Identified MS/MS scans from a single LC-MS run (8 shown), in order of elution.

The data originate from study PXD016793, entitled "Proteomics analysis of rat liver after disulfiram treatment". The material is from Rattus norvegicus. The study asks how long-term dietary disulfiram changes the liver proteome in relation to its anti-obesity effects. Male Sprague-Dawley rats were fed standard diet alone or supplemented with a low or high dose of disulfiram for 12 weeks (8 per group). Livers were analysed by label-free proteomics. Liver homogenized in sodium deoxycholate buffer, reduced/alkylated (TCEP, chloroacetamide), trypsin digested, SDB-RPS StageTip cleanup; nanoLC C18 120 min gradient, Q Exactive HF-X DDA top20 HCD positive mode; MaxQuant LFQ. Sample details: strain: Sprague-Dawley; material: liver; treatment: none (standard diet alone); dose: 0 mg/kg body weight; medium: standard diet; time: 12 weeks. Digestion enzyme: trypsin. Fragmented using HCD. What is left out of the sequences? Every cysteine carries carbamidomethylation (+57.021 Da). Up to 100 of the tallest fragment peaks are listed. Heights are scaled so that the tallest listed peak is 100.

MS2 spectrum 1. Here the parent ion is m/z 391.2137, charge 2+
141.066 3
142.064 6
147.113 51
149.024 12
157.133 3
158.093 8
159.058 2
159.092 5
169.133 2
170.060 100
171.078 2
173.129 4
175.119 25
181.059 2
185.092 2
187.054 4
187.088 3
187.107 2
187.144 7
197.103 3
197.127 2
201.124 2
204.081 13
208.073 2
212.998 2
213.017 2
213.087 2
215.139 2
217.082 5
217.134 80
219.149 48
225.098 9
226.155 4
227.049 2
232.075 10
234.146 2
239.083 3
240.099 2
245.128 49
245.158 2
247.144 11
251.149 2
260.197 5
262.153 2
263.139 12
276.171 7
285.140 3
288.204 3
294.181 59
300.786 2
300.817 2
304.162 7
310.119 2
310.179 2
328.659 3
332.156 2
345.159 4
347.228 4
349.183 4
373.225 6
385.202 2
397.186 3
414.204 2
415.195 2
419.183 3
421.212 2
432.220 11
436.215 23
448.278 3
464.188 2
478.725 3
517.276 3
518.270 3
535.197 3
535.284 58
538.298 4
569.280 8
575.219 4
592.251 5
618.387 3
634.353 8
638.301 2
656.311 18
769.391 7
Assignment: FVVSSSR
Certainty: almost certain, 99%
Competing matches: none
Modifications: none
Precursor error: -0.2 ppm
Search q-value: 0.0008
Stretches of unproven order: none
Fragment annotation: 175.119 [y1 +R]; 262.153 [y2 +S]; 349.183 [y3 +S]; 436.215 [y4 +S]; 535.284 [y5 +V]; 634.353 [y6 +V]; 247.144 [b2 +FV]; 158.093 [y1-17]; 332.156 [y3-17]; 517.276 [y5-18]; 219.149 [a2]

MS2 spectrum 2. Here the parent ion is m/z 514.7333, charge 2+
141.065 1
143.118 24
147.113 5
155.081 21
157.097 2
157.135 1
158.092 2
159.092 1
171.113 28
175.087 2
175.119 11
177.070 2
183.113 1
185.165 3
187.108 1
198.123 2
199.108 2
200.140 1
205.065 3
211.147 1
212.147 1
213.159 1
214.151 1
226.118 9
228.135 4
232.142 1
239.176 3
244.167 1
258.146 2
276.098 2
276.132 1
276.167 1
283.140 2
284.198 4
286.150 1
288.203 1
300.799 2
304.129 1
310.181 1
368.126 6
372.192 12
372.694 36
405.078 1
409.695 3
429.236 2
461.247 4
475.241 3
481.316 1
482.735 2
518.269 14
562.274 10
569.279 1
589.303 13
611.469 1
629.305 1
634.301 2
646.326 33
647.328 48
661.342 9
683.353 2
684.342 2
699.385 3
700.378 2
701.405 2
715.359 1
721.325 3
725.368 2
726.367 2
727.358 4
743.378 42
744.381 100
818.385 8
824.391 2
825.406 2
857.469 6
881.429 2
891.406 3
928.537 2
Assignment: M[+15.9949]GYVSGWGR
Certainty: highly likely, 90%
Competing matches: none
Modifications: oxidation on M1
Precursor error: -2.4 ppm
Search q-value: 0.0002
Stretches of unproven order: G6-W7
Fragment annotation: 175.119 [y1 +R]; 232.142 [y2 +G]; 475.241 [y4 +GW]; 562.274 [y5 +S]; 661.342 [y6 +V]; 881.429 [y8 +GY]; 205.065 [b2 +M[+15.9949]G]; 368.126 [b3 +Y]; 158.092 [y1-17]; 141.065 [b2-64]; 304.129 [b3-64]; 177.070 [a2]; 482.735 [precursor-64^2]; 159.092 [imm W]

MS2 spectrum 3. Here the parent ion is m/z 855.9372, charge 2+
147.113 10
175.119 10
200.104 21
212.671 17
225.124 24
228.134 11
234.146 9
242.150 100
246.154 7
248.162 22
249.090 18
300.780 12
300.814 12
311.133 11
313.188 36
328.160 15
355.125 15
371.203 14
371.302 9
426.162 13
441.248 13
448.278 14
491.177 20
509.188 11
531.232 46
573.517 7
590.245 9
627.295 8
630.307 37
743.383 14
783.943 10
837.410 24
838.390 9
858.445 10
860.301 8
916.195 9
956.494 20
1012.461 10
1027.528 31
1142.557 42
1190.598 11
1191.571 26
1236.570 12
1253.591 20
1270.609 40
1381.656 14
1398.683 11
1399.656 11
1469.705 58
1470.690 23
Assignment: LQAQQDAVNIVCHSK
Certainty: almost certain, 99%
Competing matches: none
Modifications: only the fixed ones
Precursor error: +4.6 ppm
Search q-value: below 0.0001
Stretches of unproven order: L1-Q2, V8-N9
Fragment annotation: 147.113 [y1 +K]; 234.146 [y2 +S]; 371.203 [y3 +H]; 531.232 [y4 +C]; 630.307 [y5 +V]; 743.383 [y6 +I]; 956.494 [y8 +VN]; 1027.528 [y9 +A]; 1142.557 [y10 +D]; 1270.609 [y11 +Q]; 1398.683 [y12 +Q]; 1469.705 [y13 +A]; 242.150 [b2 +LQ]; 313.188 [b3 +A]; 441.248 [b4 +Q]; 1253.591 [y11-17]; 627.295 [y11-17^2]; 1381.656 [y12-17]; 225.124 [b2-17]; 837.410 [b8-17]; 200.104 [internal QA]; 228.134 [internal NI]; 328.160 [internal QAQ]

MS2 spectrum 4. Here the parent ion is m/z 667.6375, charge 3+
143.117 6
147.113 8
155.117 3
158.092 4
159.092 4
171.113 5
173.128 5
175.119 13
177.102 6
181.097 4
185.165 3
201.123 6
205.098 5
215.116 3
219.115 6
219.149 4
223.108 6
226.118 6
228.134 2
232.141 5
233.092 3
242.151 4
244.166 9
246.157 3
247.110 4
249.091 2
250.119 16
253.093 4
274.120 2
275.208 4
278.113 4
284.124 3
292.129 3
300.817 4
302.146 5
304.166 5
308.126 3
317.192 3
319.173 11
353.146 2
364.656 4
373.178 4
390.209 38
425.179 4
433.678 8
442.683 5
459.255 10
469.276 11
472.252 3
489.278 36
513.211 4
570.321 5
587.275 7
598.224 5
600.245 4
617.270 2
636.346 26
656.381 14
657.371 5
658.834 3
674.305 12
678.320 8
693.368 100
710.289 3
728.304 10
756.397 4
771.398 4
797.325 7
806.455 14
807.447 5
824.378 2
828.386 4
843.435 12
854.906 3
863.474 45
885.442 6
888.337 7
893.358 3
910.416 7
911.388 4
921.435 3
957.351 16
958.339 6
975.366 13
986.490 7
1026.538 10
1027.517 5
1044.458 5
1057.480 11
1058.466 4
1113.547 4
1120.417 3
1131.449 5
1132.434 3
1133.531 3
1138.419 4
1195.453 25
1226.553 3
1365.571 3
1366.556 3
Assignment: M[+15.9949]VEHSQCSYGLGFVASGR
Certainty: almost certain, 99%
Competing matches: none
Modifications: oxidation on M1
Precursor error: +1.3 ppm
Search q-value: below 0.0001
Stretches of unproven order: M1-V2, E3-H4
Fragment annotation: 175.119 [y1 +R]; 232.141 [y2 +G]; 319.173 [y3 +S]; 390.209 [y4 +A]; 489.278 [y5 +V]; 636.346 [y6 +F]; 693.368 [y7 +G]; 806.455 [y8 +L]; 863.474 [y9 +G]; 1026.538 [y10 +Y]; 247.110 [b2 +M[+15.9949]V]; 513.211 [b4 +EH]; 600.245 [b5 +S]; 728.304 [b6 +Q]; 364.656 [b6^2]; 888.337 [b7 +C]; 975.366 [b8 +S]; 1195.453 [b10 +YG]; 598.224 [b10^2]; 158.092 [y1-17]; 215.116 [y2-17]; 302.146 [y3-17]; 472.252 [y5-17]; 710.289 [b6-18]; 957.351 [b8-18]; 958.339 [b8-17]; 1120.417 [b9-18]; 1131.449 [b10-64]; 219.115 [a2]; 143.117 [internal GL-28]; 171.113 [internal GL]; 177.102 [internal GF-28]; 205.098 [internal GF]; 228.134 [internal GLG]; 304.166 [internal GFV]; 308.126 [internal SYG]

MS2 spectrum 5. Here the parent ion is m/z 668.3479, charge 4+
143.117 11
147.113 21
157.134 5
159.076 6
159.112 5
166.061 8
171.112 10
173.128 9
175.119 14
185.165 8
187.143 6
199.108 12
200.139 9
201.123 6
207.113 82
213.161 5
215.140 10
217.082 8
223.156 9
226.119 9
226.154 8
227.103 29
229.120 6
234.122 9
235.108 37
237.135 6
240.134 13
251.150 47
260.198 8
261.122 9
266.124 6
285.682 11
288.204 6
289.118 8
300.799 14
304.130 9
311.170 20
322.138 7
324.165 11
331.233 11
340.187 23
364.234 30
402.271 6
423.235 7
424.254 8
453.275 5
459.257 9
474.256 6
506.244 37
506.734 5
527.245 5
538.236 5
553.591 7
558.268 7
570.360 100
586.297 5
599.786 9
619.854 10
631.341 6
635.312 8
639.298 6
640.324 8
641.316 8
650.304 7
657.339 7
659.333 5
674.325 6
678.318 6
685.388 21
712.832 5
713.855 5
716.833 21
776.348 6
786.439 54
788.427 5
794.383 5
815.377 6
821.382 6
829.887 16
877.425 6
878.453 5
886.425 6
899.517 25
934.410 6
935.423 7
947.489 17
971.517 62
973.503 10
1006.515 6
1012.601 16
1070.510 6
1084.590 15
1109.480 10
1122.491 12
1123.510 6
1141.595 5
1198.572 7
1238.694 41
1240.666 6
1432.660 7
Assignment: YASVHVHTNASHQPELLTDPAAALK
Certainty: almost certain, 99%
Competing matches: none
Modifications: none
Precursor error: +2.4 ppm
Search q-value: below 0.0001
Stretches of unproven order: Y1-A2, V4-H5, T8-Q13, P14-E15, P20-A21
Fragment annotation: 147.113 [y1 +K]; 260.198 [y2 +L]; 331.233 [y3 +A]; 402.271 [y4 +A]; 570.360 [y6 +PA]; 285.682 [y6^2]; 685.388 [y7 +D]; 786.439 [y8 +T]; 899.517 [y9 +L]; 1012.601 [y10 +L]; 1238.694 [y12 +PE]; 619.854 [y12^2]; 235.108 [b2 +YA]; 322.138 [b3 +S]; 558.268 [b5 +VH]; 657.339 [b6 +V]; 794.383 [b7 +H]; 1432.660 [b13]; 716.833 [b13^2]; 829.887 [b15^2 +PE]; 553.591 [b15^3]; 886.425 [b16^2 +L]; 304.130 [b3-18]; 877.425 [b8-18]; 821.382 [b15-17^2]; 207.113 [a2]; 159.076 [internal AS]; 187.143 [internal LT-28]; 199.108 [internal PE-28]; 215.140 [internal LT]; 217.082 [internal TD]; 226.119 [internal QP]; 227.103 [internal PE]; 237.135 [internal VH]; 240.134 [internal PAA]; 266.124 [internal HQ]; 311.170 [internal PAAA]; 324.165 [internal SVH]; 340.187 [internal PEL]; 423.235 [internal SVHV]; 424.254 [internal PAAAL]

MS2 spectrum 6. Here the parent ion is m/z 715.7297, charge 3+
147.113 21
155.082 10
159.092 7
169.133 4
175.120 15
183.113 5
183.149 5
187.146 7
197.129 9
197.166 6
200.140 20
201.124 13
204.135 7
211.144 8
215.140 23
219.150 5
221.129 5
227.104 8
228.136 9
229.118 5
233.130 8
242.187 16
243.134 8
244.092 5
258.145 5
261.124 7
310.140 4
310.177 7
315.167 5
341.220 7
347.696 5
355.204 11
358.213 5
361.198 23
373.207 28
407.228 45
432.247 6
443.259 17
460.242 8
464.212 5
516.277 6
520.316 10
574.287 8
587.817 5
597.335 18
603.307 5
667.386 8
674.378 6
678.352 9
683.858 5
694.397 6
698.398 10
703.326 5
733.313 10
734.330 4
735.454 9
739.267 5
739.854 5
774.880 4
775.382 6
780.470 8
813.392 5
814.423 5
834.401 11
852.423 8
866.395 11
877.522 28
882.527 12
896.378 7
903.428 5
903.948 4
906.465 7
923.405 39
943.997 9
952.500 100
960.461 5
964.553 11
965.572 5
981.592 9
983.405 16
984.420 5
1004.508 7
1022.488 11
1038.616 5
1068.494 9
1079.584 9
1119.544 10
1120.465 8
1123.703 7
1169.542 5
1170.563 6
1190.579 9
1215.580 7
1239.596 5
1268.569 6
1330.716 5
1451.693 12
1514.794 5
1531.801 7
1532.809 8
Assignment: IKPTRPLGLFVGYENSPEK
Certainty: almost certain, 99%
Competing matches: none
Modifications: none
Precursor error: +2.0 ppm
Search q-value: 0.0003
Stretches of unproven order: I1-K2, P3-L9, P17-E18
Fragment annotation: 147.113 [y1 +K]; 373.207 [y3 +PE]; 460.242 [y4 +S]; 574.287 [y5 +N]; 703.326 [y6 +E]; 866.395 [y7 +Y]; 923.405 [y8 +G]; 1022.488 [y9 +V]; 1169.542 [y10 +F]; 952.500 [y17^2]; 242.187 [b2 +IK]; 1123.703 [b10]; 258.145 [y2-18]; 355.204 [y3-18]; 1531.801 [y14-18]; 943.997 [y17-17^2]; 1532.809 [y14-18 13C]
Probable co-eluting peptide: NLLKEESIVHSYPCDWR/3 at m/z 716.02, with 175.120 [y1]; 228.136 [b2]; 341.220 [b3]; 361.198 [y2]; 733.313 [y5]; 896.378 [y6]; 983.405 [y7]; 1120.465 [y8]

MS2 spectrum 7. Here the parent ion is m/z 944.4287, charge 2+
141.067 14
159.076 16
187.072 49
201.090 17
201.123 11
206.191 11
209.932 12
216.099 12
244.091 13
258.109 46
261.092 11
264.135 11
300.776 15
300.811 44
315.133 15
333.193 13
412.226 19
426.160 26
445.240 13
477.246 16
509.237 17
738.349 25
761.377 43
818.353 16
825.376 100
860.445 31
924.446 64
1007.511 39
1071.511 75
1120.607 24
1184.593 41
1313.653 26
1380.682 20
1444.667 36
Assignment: GEAGEMELFVSTQNTM[+15.9949]K
Certainty: almost certain, 99%
Competing matches: none
Modifications: oxidation on M16
Precursor error: +2.0 ppm
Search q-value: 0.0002
Stretches of unproven order: G1-E2, T12-Q13, N14-K17
Fragment annotation: 509.237 [y4]; 738.349 [y6 +TQ]; 825.376 [y7 +S]; 924.446 [y8 +V]; 1071.511 [y9 +F]; 1184.593 [y10 +L]; 1313.653 [y11 +E]; 1444.667 [y12 +M]; 187.072 [b2 +GE]; 258.109 [b3 +A]; 315.133 [b4 +G]; 445.240 [y4-64]; 761.377 [y7-64]; 860.445 [y8-64]; 1007.511 [y9-64]; 1120.607 [y10-64]; 1380.682 [y12-64]; 426.160 [b5-18]; 159.076 [a2]; 216.099 [internal NT]; 261.092 [internal EM]

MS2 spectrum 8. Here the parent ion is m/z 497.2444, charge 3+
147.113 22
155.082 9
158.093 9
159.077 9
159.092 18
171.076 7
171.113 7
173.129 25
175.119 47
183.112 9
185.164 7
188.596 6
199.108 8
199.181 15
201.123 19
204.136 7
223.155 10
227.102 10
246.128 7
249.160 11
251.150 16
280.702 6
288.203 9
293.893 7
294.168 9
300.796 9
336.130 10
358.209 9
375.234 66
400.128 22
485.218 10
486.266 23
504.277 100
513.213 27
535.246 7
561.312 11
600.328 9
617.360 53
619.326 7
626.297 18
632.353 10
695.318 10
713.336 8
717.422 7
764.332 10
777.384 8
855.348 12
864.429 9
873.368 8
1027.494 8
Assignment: DM[+15.9949]HLLSCLESLR
Certainty: almost certain, 99%
Competing matches: none
Modifications: oxidation on M2
Precursor error: +3.3 ppm
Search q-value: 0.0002
Stretches of unproven order: D1-H3, S6-C7
Fragment annotation: 175.119 [y1 +R]; 288.203 [y2 +L]; 375.234 [y3 +S]; 504.277 [y4 +E]; 617.360 [y5 +L]; 864.429 [y7 +SC]; 400.128 [b3 +DM[+15.9949]H]; 513.213 [b4 +L]; 626.297 [b5 +L]; 158.093 [y1-17]; 358.209 [y3-17]; 486.266 [y4-18]; 336.130 [b3-64]; 695.318 [b6-18]; 855.348 [b7-18]; 485.218 [a4]; 173.129 [internal LS-28]; 183.112 [internal LS-18]; 201.123 [internal LS]; 223.155 [internal HL-28]; 251.150 [internal HL]